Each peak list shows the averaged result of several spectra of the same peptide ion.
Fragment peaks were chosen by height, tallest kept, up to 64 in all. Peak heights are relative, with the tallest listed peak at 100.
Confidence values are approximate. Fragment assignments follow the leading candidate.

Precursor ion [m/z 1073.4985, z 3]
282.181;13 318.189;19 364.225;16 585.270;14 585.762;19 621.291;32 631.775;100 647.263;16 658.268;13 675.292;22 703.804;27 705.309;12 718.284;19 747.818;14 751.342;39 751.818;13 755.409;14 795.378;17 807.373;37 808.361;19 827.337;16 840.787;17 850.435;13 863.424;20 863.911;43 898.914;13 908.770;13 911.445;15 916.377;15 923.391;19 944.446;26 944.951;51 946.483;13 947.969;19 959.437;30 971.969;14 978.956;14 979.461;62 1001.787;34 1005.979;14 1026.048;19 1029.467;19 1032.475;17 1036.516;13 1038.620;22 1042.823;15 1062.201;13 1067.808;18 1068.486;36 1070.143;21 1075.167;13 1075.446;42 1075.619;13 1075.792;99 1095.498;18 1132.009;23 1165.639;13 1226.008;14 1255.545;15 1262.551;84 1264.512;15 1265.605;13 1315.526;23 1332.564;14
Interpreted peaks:
1262.551,y11
631.775,y11^2+
675.292,y12^2+ +S
703.804,y13^2+ +G
944.446,y18^2+
1095.498,y21^2+ +AC[Carbamidomethyl]A
1029.467,b10
1332.564,y12-NH3
827.337,b8-H2O
1067.808,precursor-NH3^3+
282.181,int PAI
944.951,y18^2+ M+1
What it could be:
1. AQQC[Carbamidomethyl]SAAQLAAC[Carbamidomethyl]APAIISGSPPTASC[Carbamidomethyl]C[Carbamidomethyl]SNLR, 0.60

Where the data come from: Sample from Zea mays. Peptide fragmentation: CID.